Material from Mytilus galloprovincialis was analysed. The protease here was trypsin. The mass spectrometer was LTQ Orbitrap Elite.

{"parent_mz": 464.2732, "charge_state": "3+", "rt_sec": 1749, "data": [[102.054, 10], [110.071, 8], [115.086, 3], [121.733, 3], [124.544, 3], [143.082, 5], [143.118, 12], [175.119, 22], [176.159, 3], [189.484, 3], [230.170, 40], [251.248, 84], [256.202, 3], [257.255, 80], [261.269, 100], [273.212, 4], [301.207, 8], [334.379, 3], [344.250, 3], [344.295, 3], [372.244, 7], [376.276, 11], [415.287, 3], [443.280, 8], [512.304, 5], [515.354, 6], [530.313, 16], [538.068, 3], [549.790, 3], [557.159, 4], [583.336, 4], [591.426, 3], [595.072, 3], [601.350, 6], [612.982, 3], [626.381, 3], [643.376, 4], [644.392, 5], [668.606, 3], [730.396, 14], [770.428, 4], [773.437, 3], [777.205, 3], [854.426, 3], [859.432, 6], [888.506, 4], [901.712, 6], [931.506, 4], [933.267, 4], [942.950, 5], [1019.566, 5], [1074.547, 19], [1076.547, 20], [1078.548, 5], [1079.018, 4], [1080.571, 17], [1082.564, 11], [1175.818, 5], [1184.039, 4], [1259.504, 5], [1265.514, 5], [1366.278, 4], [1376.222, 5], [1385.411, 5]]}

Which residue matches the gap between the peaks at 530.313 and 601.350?
A residue mass of 71.037, that of alanine (A), matches the observed gap of 71.037.

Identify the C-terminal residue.
Arginine, i.e. R.

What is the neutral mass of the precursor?
Using (m/z − 1.00728) × 3, the mass is 1389.798 Da.

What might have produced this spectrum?
[+229.1629]-AAASAEEK[+229.1629]R [99%]

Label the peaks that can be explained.
102.054 [imm(E)], 175.119 [y(1)], 230.170 [cleaved tag], 273.212 [a(1)], 301.207 [b(1)], 344.250 [a(2)], 372.244 [b(2)], 415.287 [a(3)], 443.280 [b(3)], 512.304 [b(4)-H2O], 515.354 [y(2)-NH3], 530.313 [b(4)], 583.336 [b(5)-H2O], 601.350 [b(5)], 644.392 [y(3)-NH3], 730.396 [b(6)], 773.437 [y(4)-NH3], 859.432 [b(7)], 931.506 [y(6)-NH3], 1019.566 [y(7)]